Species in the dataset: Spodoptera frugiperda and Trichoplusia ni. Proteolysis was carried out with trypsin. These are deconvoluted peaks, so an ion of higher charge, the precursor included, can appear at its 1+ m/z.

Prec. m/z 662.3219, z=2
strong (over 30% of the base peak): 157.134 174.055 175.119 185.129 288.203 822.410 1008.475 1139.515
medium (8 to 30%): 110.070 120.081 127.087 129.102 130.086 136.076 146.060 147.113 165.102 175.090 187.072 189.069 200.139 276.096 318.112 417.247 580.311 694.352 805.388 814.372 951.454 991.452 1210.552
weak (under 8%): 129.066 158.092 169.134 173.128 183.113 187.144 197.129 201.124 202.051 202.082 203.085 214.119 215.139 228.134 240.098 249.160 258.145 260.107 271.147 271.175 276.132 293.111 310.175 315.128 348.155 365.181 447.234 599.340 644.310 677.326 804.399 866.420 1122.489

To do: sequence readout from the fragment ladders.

Precursor m/z 662.3219, charge 2+, neutral mass 1322.629 Da.

Here is the y series, read from the C-terminus and starting from water plus a proton (19.018):
y1 175.119: +156.101 = R
y2 288.203: +113.084 = L/I
y3 417.247: +129.044 = E
y4 580.311: +163.064 = Y
y5 694.352: +114.041 = N
y6 822.410: +128.058 = Q
y7 951.454: +129.044 = E
y8 1008.475: +57.021 = G
y9 1139.515: +131.040 = M
y10 1210.552: +71.037 = A
Delta mass, final y ion to intact peptide (MH+): 113.08 = L/I

LAMGEQNYELR is the matched peptide, and its calculated mass is 1322.629 Da. Telling L from I takes more than these masses.

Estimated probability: 99%
Marked peaks:
136.076  immonium Y
157.134  a2
158.092  y1-NH3
175.090  int. AM-CO
175.119  y1
185.129  b2
187.072  int. GE
189.069  int. MG
203.085  int. AM
260.107  int. AMG
271.175  y2-NH3
288.203  y2
293.111  int. YE
315.128  int. GEQ
318.112  int. MGE
417.247  y3
580.311  y4
677.326  y5-NH3
694.352  y5
804.399  y6-H2O
805.388  y6-NH3
822.410  y6
951.454  y7
991.452  y8-NH3
1008.475  y8
1122.489  y9-NH3
1139.515  y9
1210.552  y10